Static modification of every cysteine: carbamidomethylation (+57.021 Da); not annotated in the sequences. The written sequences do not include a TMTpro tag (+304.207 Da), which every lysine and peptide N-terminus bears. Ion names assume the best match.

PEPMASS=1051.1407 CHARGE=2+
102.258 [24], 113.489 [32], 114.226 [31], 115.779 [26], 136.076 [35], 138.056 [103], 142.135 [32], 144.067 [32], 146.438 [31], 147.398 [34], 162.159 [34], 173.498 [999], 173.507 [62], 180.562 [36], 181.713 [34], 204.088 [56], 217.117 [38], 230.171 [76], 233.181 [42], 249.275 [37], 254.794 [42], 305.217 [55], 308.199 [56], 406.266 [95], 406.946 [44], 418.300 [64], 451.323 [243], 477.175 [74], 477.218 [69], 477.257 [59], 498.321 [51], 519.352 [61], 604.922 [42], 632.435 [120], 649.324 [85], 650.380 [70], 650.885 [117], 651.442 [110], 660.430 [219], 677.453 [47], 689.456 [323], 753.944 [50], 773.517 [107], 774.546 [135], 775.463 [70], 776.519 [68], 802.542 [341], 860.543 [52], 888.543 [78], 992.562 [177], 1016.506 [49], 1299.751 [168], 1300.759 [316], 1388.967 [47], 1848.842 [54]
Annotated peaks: 451.323 -> y1+ +K, 651.442 -> y3+ +SI, 992.562 -> y6+ +PED, 1299.751 -> y9+ +PPL, 650.380 -> y9++, 406.266 -> b1+ +T, 519.352 -> b2+ +L, 632.435 -> b3+ +L, 689.456 -> b4+ +G, 802.542 -> b5+ +L, 774.546 -> a5+, 308.199 -> int(LPP), 649.324 -> int(PPLPED), 305.217 -> intact tag
Shortlist: {"TLLGLPPLPEDSIK": 0.99}
Modifications: only the fixed ones; Calculated monoisotopic mass: 2100.2691 Da; Error: -1.1 ppm; Intensity explained: 37%; Bonds covered: 8 of 13; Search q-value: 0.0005; Source protein: Striatin-interacting protein 1 (Strip1, Q8C079); Position in protein: 313-326; Residues the ladder does not order: P6-L8, P9-D11, S12-I13

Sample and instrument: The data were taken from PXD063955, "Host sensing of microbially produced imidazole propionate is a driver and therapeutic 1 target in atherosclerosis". Origin (species): Mus musculus. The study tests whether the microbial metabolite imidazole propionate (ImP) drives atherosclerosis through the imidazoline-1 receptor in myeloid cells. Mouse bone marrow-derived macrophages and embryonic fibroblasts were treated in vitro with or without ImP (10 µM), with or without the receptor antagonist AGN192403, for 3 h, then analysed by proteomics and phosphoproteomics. Cells lysed in 2% SDS/TCEP buffer with protease and phosphatase inhibitors, boiled, clarified; protein digested and analysed by LC-MS/MS on an Orbitrap Fusion, likely isobaric-labelled multiplexes with peptide fractions. Proteolysis: trypsin. The instrument was Orbitrap Fusion, and the fragmentation method was HCD.